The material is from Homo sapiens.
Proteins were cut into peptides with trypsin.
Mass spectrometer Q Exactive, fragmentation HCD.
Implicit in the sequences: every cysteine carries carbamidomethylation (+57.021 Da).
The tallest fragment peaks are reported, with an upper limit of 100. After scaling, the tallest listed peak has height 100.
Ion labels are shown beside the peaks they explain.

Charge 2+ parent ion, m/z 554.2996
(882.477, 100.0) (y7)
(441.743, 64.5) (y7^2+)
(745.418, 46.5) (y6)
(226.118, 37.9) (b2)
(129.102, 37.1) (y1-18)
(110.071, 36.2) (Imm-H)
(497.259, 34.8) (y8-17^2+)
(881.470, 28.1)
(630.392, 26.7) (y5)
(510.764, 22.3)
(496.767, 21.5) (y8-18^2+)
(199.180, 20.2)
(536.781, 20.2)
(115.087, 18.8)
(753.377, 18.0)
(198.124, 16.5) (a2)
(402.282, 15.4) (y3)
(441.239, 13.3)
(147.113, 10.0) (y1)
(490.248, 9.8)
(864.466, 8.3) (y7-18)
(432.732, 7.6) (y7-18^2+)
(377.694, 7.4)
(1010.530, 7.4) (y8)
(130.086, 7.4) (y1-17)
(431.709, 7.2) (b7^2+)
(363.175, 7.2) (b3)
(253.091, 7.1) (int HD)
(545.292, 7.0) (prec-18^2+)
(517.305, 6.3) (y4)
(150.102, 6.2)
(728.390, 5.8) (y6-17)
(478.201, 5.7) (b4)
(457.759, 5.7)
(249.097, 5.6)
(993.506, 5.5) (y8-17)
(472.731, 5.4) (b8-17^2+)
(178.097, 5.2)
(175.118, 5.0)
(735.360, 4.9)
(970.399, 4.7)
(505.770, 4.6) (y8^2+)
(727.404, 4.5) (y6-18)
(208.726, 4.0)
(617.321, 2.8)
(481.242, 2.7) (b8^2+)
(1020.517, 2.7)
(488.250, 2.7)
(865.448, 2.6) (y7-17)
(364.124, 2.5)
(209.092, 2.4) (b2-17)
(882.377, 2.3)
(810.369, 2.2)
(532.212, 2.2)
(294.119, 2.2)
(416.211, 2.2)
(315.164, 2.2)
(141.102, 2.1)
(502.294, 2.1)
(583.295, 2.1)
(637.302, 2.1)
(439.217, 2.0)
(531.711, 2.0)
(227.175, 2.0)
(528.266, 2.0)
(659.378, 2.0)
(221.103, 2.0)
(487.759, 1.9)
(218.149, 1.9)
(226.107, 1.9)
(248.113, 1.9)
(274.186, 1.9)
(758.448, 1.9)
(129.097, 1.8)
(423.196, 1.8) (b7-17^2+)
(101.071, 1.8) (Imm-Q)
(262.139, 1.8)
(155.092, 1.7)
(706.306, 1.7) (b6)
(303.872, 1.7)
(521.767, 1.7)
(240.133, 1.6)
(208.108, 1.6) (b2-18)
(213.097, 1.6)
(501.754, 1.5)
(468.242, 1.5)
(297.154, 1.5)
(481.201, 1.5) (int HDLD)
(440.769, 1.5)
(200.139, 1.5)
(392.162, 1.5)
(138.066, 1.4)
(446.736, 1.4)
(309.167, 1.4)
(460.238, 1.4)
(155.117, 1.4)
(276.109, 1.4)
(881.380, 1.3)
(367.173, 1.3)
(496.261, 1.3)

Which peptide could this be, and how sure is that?
PQHDLDRVK
Posterior probability: 0.99

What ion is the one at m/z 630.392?
The peak at m/z 630.392 is y5: the last 5 residues (LDRVK), charge 1+.

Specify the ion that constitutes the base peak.
m/z 882.477 = y7; the last 7 residues (HDLDRVK), charge 1+.